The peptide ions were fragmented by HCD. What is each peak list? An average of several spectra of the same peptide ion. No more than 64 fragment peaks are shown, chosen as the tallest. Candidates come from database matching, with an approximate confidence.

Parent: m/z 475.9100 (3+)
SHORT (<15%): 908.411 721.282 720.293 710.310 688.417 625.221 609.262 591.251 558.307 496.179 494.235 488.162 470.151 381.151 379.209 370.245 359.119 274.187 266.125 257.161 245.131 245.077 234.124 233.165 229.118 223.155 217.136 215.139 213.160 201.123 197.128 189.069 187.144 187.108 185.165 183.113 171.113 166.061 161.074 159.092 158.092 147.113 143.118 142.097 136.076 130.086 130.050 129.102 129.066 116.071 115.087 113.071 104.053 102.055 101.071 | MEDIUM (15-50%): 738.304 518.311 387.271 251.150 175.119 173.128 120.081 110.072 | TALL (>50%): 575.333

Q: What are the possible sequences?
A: LHQDDEIGMLVR - very high

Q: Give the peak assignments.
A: 175.119 y1+, 274.187 y2+, 387.271 y3+, 518.311 y4+, 575.333 y5+, 688.417 y6+, 251.150 b2+, 379.209 b3+, 494.235 b4+, 609.262 b5+, 738.304 b6+, 908.411 b8+, 158.092 y1-NH3+, 257.161 y2-NH3+, 370.245 y3-NH3+, 558.307 y5-NH3+, 591.251 b5-H2O+, 720.293 b6-H2O+, 721.282 b6-NH3+, 223.155 a2+, 710.310 a6+, 143.118 int(IG-CO), 161.074 int(GM-CO), 171.113 int(IG), 185.165 int(LV-CO), 189.069 int(GM), 213.160 int(LV), 217.136 int(ML-CO), 245.077 int(DE), 245.131 int(ML), 266.125 int(HQ), 359.119 int(QDD), 381.151 int(HQD), 488.162 int(QDDE), 496.179 int(HQDD), 101.071 Imm-Q, 102.055 Imm-E, 104.053 Imm-M, 110.072 Imm-H

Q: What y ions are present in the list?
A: y1, y2, y3, y4, y5 and y6.

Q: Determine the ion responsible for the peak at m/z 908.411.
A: The ion b8+ accounts for m/z 908.411: the first 8 residues (LHQDDEIG), charge 1+.

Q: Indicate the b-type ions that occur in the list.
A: b2, b3, b4, b5, b6 and b8.

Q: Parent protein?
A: Probable cyclic di-GMP phosphodiesterase PdeK (pdeK, P37649), residues 211 to 222.